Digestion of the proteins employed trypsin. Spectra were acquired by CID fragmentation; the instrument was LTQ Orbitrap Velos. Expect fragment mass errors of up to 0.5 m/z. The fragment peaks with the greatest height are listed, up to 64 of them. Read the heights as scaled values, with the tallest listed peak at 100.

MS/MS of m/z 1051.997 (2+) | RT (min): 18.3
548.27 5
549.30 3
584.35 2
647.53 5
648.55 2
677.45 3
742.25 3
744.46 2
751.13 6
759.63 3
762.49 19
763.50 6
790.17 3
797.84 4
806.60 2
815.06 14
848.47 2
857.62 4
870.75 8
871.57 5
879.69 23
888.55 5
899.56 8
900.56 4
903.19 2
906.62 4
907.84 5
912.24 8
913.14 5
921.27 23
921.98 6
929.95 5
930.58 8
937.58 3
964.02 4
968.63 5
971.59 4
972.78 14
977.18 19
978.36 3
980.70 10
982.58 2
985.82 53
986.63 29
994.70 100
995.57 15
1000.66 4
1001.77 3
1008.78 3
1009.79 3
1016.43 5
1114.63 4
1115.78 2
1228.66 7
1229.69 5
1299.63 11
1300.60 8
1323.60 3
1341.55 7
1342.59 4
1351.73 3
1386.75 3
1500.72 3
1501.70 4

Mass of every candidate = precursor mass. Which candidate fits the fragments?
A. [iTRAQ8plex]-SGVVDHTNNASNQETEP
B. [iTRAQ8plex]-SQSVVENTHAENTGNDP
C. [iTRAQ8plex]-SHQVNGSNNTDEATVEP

A
Matched ions (b and y): 16 for A, 2 for B and 3 for C.

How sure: very high, 99%
Peak assignments: {"y12": 1341.55, "b3": 548.27, "b4": 647.53, "b5": 762.49, "b6": 899.56, "b7": 1000.66, "b8": 1114.63, "b9": 1228.66, "b10": 1299.63, "b11": 1386.75, "b12": 1500.72, "b13++": 815.06, "b14++": 879.69, "b16++": 994.70, "y12-H2O": 1323.60, "b5-H2O": 744.46, "b7-H2O": 982.58, "b4 isotope": 648.55, "b5 isotope": 763.50, "b6 isotope": 900.56, "b7 isotope": 1001.77, "b8 isotope": 1115.78, "b9 isotope": 1229.69, "b10 isotope": 1300.60, "y12 isotope": 1342.59}